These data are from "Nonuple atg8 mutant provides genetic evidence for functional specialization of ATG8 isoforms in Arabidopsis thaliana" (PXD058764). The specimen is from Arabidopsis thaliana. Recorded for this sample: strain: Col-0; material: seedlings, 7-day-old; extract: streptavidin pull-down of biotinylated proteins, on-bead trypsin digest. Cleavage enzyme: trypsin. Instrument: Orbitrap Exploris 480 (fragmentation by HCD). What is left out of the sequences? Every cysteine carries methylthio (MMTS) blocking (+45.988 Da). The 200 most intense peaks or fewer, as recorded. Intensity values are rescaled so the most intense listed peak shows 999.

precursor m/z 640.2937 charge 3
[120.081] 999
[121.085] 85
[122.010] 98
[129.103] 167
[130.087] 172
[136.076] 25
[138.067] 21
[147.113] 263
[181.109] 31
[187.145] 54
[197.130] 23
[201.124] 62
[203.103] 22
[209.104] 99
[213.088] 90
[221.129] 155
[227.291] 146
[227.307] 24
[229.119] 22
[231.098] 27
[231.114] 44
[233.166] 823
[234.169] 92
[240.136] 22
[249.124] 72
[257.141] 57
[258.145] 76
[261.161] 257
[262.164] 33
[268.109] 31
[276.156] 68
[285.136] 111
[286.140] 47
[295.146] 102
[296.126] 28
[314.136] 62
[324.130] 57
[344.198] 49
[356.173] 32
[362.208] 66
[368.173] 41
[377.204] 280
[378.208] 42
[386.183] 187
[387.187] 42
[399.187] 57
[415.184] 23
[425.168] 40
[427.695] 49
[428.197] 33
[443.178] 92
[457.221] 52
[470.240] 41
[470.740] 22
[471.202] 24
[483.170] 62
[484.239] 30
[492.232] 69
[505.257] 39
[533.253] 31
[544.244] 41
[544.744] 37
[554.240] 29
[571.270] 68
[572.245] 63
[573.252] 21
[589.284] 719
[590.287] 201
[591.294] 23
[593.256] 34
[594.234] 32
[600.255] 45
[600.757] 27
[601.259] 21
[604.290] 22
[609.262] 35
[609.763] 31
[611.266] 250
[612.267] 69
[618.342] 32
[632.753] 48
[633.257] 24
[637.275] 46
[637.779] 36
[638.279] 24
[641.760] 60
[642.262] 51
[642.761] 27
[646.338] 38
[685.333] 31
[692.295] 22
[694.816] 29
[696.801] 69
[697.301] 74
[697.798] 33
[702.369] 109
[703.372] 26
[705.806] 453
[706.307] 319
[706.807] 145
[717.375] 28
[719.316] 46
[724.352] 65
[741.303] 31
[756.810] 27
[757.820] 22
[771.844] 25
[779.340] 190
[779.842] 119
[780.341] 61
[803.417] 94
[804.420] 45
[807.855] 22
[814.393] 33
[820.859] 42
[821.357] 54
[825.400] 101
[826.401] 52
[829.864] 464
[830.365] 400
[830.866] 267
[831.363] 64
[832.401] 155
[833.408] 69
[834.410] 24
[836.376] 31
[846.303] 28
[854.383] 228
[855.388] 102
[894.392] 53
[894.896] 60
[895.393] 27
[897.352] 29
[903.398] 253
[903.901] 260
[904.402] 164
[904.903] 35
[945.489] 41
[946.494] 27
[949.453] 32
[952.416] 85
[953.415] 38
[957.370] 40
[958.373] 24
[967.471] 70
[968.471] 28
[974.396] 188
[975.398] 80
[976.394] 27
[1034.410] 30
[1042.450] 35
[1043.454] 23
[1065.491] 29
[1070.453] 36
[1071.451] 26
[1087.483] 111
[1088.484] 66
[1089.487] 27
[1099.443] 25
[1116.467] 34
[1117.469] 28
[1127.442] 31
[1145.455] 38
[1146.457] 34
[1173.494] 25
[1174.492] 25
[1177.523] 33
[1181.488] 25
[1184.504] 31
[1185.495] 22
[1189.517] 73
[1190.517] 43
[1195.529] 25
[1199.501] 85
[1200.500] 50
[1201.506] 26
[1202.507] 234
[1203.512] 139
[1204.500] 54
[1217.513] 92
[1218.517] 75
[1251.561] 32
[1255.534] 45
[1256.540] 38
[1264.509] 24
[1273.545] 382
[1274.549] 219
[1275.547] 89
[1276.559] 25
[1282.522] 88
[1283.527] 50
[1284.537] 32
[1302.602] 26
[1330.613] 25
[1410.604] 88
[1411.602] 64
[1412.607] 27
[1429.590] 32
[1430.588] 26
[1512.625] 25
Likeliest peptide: LFTFHADICTLPDTEK with a sodium ion in place of a proton (+21.982 Da) (unlocalised)
Posterior probability: 0.90
Not ruled out: none
Organism: Bos taurus
Ion assignments: 120.081 immonium F, 121.085 immonium F M+1, 129.103 y1-H2O, 130.087 y1-NH3, 147.113 y1, 181.109 int(HA-CO), 203.103 int(TE-CO), 209.104 int(HA), 213.088 int(PD), 221.129 int(FT-CO), 231.098 int(TE), 231.114 int(FT-H2O), 233.166 a2, 234.169 a2 M+1, 249.124 int(FT), 257.141 int(FH-CO), 258.145 y2-H2O, 261.161 b2, 262.164 b2 M+1, 276.156 y2, 285.136 int(FH), 286.140 int(FH) M+1, 295.146 y5++, 296.126 int(PDT-H2O), 314.136 int(PDT), 344.198 b3-H2O, 356.173 int(FHA), 362.208 b3, 368.173 int(TFH-H2O), 377.204 y3, 378.208 y3 M+1, 386.183 int(TFH), 387.187 int(TFH) M+1, 427.695 b7++, 428.197 b7++ M+1, 443.178 int(PDTE), 457.221 int(TFHA), 484.239 b8++, 492.232 y4, 533.253 y9++, 571.270 y5-H2O, 589.284 y5, 590.287 y5 M+1, 591.294 y5 M+2, 600.255 b10-H2O++, 600.757 b10-H2O++ M+1, 601.259 b10-H2O++ M+2, 609.262 b10++, 609.763 b10++ M+1, 618.342 a5, 637.275 y11++, 637.779 y11++ M+1, 638.279 y11++ M+2, 646.338 b5, 696.801 y12-H2O++, 697.301 y12-H2O++ M+1, 697.798 y12-H2O++ M+2, 702.369 y6, 703.372 y6 M+1, 705.806 y12++, 706.307 y12++ M+1, 706.807 y12++ M+2, 717.375 b6, 771.844 b13++, 779.340 y13++, 779.842 y13++ M+1, 780.341 y13++ M+2, 803.417 y7, 804.420 y7 M+1, 820.859 y14-H2O++, 821.357 y14-NH3++, 829.864 y14++, 830.365 y14++ M+1, 830.866 y14++ M+2, 831.363 y14++ M+3, 836.376 b7-H2O, 854.383 b7, 855.388 b7 M+1, 894.392 y15-H2O++, 894.896 y15-H2O++ M+1, 895.393 y15-H2O++ M+2, 903.398 y15++, 903.901 y15++ M+1, 904.402 y15++ M+2, 904.903 y15++ M+3, 949.453 b8-H2O, 952.416 y8, 953.415 y8 M+1, 967.471 b8, 968.471 b8 M+1, 1065.491 y9, 1116.467 b9, 1117.469 b9 M+1, 1184.504 y10-H2O, 1189.517 a10, 1190.517 a10 M+1, 1199.501 b10-H2O, 1200.500 b10-H2O M+1, 1201.506 b10-H2O M+2, 1202.507 y10, 1203.512 y10 M+1, 1217.513 b10, 1218.517 b10 M+1, 1255.534 y11-H2O, 1256.540 y11-H2O M+1, 1273.545 y11, 1274.549 y11 M+1, 1275.547 y11 M+2, 1276.559 y11 M+3, 1410.604 y12, 1411.602 y12 M+1, 1412.607 y12 M+2